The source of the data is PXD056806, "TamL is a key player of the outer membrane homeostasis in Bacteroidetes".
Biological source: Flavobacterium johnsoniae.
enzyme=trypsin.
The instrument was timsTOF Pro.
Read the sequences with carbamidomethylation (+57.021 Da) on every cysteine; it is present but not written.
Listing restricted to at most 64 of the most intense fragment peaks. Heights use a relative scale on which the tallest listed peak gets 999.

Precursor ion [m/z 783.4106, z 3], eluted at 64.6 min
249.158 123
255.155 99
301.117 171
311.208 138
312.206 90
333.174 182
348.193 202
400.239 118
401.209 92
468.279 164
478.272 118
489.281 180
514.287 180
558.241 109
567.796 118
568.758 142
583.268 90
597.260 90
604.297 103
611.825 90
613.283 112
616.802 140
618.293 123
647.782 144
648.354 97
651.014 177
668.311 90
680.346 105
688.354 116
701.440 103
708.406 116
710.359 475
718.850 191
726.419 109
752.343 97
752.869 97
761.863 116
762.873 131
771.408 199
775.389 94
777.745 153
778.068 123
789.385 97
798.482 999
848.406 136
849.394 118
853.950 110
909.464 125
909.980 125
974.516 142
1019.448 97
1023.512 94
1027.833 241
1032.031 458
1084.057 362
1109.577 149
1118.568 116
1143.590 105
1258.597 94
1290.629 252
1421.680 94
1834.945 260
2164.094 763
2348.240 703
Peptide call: LATDLEEYGKVEAMPVLEGKR (85%); or LATDLEEFGKVEAM(ox)PVLEGKR (5%)
Another sequence also explains some of the peaks.
PTMs: none
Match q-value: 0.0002
Measured neutral mass: 2347.210 Da
Stretches of unproven order: L1-A2, E6-A13, V16-L17, E18-G19, K20-R21
Annotation for the leading candidate:
y4: 489.281
y6: 701.440
y7: 798.482
y16: 1834.945
y17 2+: 974.516
y18 2+: 1032.031
y18 3+: 688.354
y19: 2164.094
b4: 401.209
b5: 514.287
b13 2+: 710.359
b19 2+: 1023.512
y16-NH3 2+: 909.464
y20-NH3 2+: 1109.577
precursor-NH3 3+: 777.745